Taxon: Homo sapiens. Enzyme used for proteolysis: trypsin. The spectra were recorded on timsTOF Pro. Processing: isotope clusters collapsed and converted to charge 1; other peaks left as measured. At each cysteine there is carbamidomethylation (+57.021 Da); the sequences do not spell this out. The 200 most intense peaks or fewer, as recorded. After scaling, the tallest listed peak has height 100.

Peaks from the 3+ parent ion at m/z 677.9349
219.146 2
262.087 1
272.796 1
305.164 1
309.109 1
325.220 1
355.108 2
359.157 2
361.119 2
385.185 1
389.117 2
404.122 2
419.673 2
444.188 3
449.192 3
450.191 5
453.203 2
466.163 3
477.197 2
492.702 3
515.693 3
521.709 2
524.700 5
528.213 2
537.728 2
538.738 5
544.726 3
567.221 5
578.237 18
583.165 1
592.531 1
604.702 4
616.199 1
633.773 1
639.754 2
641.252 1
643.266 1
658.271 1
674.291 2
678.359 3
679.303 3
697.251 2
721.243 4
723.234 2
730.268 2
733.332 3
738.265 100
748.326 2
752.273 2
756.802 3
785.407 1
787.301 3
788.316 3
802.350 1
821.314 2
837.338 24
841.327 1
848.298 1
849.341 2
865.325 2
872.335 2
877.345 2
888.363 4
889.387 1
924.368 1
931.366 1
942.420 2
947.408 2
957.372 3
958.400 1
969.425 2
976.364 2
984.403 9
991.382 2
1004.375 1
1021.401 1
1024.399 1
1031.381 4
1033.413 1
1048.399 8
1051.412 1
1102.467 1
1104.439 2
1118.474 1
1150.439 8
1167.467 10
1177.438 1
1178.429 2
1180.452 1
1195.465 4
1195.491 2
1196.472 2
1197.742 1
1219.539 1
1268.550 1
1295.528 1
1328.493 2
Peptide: GNYWHETCFVCENCR
Conf.: 99%
Could also be: none
PTMs: only the fixed ones; Calculated mass: 2030.7822 Da; Error: +0.3 ppm; Matched intensity: 60%; Bonds covered: 9 of 14; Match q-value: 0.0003; Species: Homo sapiens; Neutral mass: 2030.783 Da
Interpreted peaks:
y5+	738.265
y6+	837.338
y4+	578.237
a9+	1167.467
y7+	984.403
b8+	1048.399
b8++	524.700
y5-NH3+	721.243
b8-NH3+	1031.381
b9+	1195.465
b7+	888.363
b8-H2O++	515.693
y3+	449.192
y7++	492.702
b6+	787.301
b9+ iso1	1196.472
int CEN	404.122
y5-NH3++	361.119
b13++	849.341
b9-NH3+	1178.429
int TC	262.087
b9-H2O+	1177.438
b5+	658.271
b5-NH3+	641.252